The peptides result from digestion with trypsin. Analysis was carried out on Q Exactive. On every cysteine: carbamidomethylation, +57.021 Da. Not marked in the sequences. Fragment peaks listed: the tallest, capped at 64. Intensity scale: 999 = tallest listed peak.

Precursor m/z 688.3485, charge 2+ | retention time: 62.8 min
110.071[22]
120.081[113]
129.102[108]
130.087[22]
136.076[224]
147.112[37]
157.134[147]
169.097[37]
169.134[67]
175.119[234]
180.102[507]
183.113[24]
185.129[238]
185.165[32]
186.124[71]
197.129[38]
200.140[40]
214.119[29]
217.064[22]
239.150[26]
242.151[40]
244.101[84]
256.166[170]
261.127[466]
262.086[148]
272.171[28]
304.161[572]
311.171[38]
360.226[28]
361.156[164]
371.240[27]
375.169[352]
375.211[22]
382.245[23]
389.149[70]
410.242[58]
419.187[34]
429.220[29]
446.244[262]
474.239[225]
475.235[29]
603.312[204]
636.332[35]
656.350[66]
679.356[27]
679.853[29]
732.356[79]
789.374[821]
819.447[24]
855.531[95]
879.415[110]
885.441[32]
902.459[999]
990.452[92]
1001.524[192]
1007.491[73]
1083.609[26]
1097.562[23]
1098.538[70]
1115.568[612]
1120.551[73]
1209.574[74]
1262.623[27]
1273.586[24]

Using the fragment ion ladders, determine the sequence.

Neutral mass 1374.682 Da (precursor m/z 688.3485, 2+).

Stepping through the y ions from the C-terminus, beginning from water plus a proton (19.018):
y1 175.119: +156.101 = R
y2 304.161: +129.042 = E
y3 419.187: +115.026 = D
y5 603.312: +184.125 = possibly A + L/I (order not shown)
y6 732.356: +129.044 = E
y7 789.374: +57.018 = G
y8 902.459: +113.085 = L/I
y9 1001.524: +99.065 = V
y10 1115.568: +114.044 = N
Step from the last y ion to MH+: 260.12 = possibly L/I + M(+15.99), or P + Y (order not shown)

b ladder (N-terminus first), start = proton (1.007):
b2 261.127: +260.120 = possibly L/I + M(+15.99), or P + Y (order not shown)
b3 375.169: +114.042 = N
b4 474.239: +99.070 = V

That gives [260.120 Da]NVLGE[184.125 Da]DER; these steps do not settle the rest. L is written for L/I.

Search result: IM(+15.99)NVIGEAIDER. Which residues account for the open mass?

Gap 260.120 -> IM(+15.99) (260.119)
Gap 184.125 -> AI (184.121)
Peptide mass: 1374.681 Da (calculated).

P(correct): 99%
Marked peaks: y_1 (175.12), y_2 (304.16), y_3 (419.19), y_5 (603.31), y_6 (732.36), y_7 (789.37), y_8 (902.46), y_9 (1001.52), y_10 (1115.57), b_2 (261.13), b_3 (375.17), b_4 (474.24), y_10-H2O (1097.56), y_10-NH3 (1098.54), b_2-CH4SO (197.13), b_3-CH4SO (311.17), b_4-CH4SO (410.24), a_4 (446.24), parent-CH4SO^2 (656.35), internal-AI-CO (157.13), internal-AI (185.13), internal-NV-CO (186.12), internal-NV (214.12), internal-M(+15.99)N (262.09), internal-M(+15.99)NV (361.16)